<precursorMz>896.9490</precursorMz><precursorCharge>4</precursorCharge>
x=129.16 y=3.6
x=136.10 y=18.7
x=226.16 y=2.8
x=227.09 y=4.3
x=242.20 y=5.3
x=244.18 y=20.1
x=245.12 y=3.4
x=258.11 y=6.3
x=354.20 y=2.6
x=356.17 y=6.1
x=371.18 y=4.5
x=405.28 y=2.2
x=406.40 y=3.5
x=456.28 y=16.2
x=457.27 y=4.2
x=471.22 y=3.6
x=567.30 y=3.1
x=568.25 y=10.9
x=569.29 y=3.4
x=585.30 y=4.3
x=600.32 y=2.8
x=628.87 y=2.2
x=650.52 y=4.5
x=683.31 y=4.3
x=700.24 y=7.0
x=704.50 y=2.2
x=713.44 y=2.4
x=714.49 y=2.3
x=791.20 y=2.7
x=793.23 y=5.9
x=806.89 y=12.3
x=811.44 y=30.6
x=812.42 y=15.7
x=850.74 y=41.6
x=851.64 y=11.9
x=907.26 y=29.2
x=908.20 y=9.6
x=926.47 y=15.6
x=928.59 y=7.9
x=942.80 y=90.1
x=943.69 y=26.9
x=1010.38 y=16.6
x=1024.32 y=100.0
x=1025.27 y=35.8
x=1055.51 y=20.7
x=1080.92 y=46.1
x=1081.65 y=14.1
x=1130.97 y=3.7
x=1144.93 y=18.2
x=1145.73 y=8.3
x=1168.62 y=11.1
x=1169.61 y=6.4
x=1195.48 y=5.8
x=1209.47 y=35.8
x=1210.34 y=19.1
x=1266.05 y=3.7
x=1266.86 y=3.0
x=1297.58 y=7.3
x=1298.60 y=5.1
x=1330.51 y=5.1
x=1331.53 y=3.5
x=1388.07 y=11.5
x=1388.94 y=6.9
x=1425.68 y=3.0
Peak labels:
| m/z | ion |
|---|---|
| 244.18 | y2 |
| 456.28 | y4 |
| 585.30 | y5 |
| 811.44 | y7 |
| 406.40 | y7^2 |
| 926.47 | y8 |
| 1055.51 | y9 |
| 1168.62 | y10 |
| 1297.58 | y11 |
| 1425.68 | y12 |
| 713.44 | y12^2 |
| 650.52 | b12^2 |
| 850.74 | b15^2 |
| 907.26 | b16^2 |
| 942.80 | b17^2 |
| 1024.32 | b18^2 |
| 1080.92 | b19^2 |
| 1144.93 | b20^2 |
| 1209.47 | b21^2 |
| 806.89 | b21^3 |
| 1330.51 | b23^2 |
| 1388.07 | b24^2 |
| 226.16 | y2-H2O |
| 227.09 | y2-NH3 |
| 567.30 | y5-H2O |
| 568.25 | y5-NH3 |
| 242.20 | a2 |
| 136.10 | Y immonium |
| 457.27 | y4 13C |
| 569.29 | y5-NH3 13C |
| 812.42 | y7 13C |
| 1169.61 | y10 13C |
| 1298.60 | y11 13C |
Call: RLITGASDSELRVWDIAYLQEIEDPEEPDPK (prob. 98%)
Mods: none
Molecular formula: C158H246N40O55
Error: -0.4 ppm
Backbone bonds with an ion: 14 of 30
Source protein: WD repeat-containing protein 3 (WDR3, Q9UNX4)
Protein positions: 205-235
Neutral mass: 3583.767 Da

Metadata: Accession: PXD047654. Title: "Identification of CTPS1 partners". The sample was taken from Homo sapiens. The study asks which proteins associate with the CTP synthetase CTPS1. GFP-tagged CTPS1 or GFP alone was stably expressed in CTPS1-knockout HEK293T cells and pulled down with anti-GFP beads for interactor identification by LC-MS/MS, with four independent samples per bait. Proteolytic enzyme: trypsin. Instrument: Orbitrap Fusion, HCD. MS2 resolution: low (0.5 m/z tolerance).